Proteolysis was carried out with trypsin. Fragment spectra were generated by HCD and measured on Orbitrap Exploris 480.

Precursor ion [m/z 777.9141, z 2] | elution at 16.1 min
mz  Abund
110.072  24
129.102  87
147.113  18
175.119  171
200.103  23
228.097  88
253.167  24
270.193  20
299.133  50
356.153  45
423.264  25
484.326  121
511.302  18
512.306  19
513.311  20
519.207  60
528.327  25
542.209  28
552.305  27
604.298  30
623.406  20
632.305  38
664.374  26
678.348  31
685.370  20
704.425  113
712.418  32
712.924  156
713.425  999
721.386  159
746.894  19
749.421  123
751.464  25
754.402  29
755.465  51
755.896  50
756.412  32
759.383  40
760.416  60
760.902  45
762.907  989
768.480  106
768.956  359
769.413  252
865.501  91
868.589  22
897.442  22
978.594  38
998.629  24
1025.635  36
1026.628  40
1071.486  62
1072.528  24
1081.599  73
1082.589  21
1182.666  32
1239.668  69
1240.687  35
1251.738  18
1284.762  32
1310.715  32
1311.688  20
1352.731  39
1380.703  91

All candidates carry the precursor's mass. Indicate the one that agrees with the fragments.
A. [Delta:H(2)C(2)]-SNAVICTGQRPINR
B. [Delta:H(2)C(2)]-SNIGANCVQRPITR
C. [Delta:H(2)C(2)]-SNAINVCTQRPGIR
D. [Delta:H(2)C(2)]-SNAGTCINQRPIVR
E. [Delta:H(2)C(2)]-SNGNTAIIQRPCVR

Choice D, [Delta:H(2)C(2)]-SNAGTCINQRPIVR. How many b and y ions does each candidate match? 6 for A, 5 for B, 6 for C, 10 for D and 5 for E.

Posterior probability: 90%
Explained peaks:
175.119	y1
484.326	y4
768.480	y6
664.374	y12 2+
721.386	y13 2+
228.097	b2
299.133	b3
356.153	b4
1071.486	b10
1380.703	b13
623.406	y5-NH3
751.464	y6-NH3
865.501	y7-NH3
978.594	y8-NH3
1081.599	y9-NH3
1239.668	y11-NH3
1310.715	y12-NH3
542.209	b6-H2O
632.305	b12-H2O 2+
200.103	a2
769.413	prec-NH3 2+